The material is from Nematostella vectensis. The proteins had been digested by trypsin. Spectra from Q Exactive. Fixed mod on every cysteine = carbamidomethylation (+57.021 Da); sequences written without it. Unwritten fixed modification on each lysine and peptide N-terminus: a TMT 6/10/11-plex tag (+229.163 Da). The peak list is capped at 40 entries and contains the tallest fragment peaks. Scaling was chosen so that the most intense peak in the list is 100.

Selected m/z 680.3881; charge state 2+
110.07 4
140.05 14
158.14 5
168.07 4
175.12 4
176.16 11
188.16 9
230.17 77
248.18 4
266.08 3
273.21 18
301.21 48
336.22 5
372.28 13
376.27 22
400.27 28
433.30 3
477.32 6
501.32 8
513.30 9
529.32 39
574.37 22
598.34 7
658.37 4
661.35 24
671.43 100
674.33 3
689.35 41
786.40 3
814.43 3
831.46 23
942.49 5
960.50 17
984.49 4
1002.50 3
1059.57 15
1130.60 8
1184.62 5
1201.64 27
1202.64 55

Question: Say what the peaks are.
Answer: y1 = 376.27, y2 = 477.32, y3 = 574.37, y4 = 671.43, y4²⁺ = 336.22, y5 = 831.46, y6 = 960.50, y7 = 1059.57, b1 = 301.21, b2 = 400.27, b3 = 529.32, b4 = 689.35, b5 = 786.40, b7 = 984.49, y5-NH3 = 814.43, y6-H2O = 942.49, a1 = 273.21, a2 = 372.28, a3 = 501.32, a4 = 661.35, whole tag = 230.17

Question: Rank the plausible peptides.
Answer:
1. AVECPPTK: 0.99

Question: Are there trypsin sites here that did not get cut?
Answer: No missed cleavages.

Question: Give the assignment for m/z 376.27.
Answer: m/z 376.27 is y1: the last residue (K), charge 1+.

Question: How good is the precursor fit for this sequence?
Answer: From the calculated m/z, 680.3890, an error of -1.3 ppm follows.

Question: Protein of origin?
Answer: Sorting nexin (NEMVEDRAFT_v1g176880, A7REN9), residues 321 to 328; it is shared, with other genes numbering 1.